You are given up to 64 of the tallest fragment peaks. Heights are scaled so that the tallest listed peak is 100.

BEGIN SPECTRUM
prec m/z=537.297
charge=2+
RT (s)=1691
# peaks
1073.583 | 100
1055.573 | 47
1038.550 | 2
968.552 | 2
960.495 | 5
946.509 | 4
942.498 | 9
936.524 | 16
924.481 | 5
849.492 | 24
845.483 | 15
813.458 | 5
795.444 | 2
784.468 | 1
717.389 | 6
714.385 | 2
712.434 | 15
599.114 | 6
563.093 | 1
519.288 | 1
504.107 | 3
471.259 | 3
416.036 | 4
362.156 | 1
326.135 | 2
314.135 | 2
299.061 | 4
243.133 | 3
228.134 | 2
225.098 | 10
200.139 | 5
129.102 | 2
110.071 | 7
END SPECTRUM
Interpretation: HSHPRVVEL
Chance of being right: 0.99
Formula: C47H76N16O13
Theoretical neutral mass: 1072.5778 Da
Matched intensity: 57%
Precursor neutral mass: 1072.579 Da
Stretches of unproven order: P4-L9
Ions assigned: [(110.071, "Imm-H"), (225.098, "b2"), (243.133, "y2-H2O"), (362.156, "b3"), (712.434, "y6"), (849.492, "y7"), (924.481, "b8-H2O"), (936.524, "y8"), (1073.583, "prec")]

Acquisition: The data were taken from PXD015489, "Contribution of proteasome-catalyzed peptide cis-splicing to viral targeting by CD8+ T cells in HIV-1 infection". Species: Homo sapiens. Sample details: strain: C8166; material: T cell line cells; treatment: HIV-1 IIIB infection; extract: HLA class I-bound peptides (W6/32 immunoprecipitation). The analysis was done without digesting the sample with a protease. Recorded on Orbitrap Fusion Lumos.